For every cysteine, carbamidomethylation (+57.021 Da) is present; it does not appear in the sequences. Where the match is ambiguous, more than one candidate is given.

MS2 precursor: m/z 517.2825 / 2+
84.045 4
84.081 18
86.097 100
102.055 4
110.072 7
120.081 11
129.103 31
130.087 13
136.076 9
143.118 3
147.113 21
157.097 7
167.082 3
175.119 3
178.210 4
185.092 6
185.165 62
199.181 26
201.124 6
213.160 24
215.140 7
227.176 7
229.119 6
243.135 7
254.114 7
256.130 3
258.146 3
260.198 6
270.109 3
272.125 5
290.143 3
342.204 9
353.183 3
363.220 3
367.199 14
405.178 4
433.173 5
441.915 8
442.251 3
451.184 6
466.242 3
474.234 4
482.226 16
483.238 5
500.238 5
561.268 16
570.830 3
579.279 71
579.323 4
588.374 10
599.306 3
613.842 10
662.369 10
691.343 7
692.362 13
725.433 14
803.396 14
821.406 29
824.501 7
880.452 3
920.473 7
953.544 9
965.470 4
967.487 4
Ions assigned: E-18 immonium at 84.045; K-17 immonium at 84.081; L/I immonium at 86.097; E immonium at 102.055; y1-18 at 129.103; y1-17 at 130.087; Y immonium at 136.076; y1 at 147.113; a2 at 185.165; internal VE-28 at 201.124; b2 at 213.160; internal EL-28 at 215.140; internal VE at 229.119; internal EL at 243.135; internal PN[Deamidated]G at 270.109; y5^2 at 290.143; b3 at 342.204; y3 at 367.199; internal PN[Deamidated]GY at 433.173; y4 at 482.226; y4+i at 483.238; y5 at 579.279; y6 at 692.362; y7-18 at 803.396; y7 at 821.406; y8 at 920.473
Possible identities:
1. LVELPN[Deamidated]GYK (prob. 99%)
PTMs: deamidation on N6 | Monoisotopic mass: 1032.5492 Da | Share of listed intensity explained: 67% | Bond coverage: 7 of 8

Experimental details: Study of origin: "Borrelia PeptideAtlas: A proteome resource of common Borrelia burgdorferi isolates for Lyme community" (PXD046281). The sample originates from Borreliella burgdorferi. Experimental condition: run type: fraction series; strain: B31-5A4; extract: total proteome, high pH reversed-phase fractionation; fraction: fraction 11.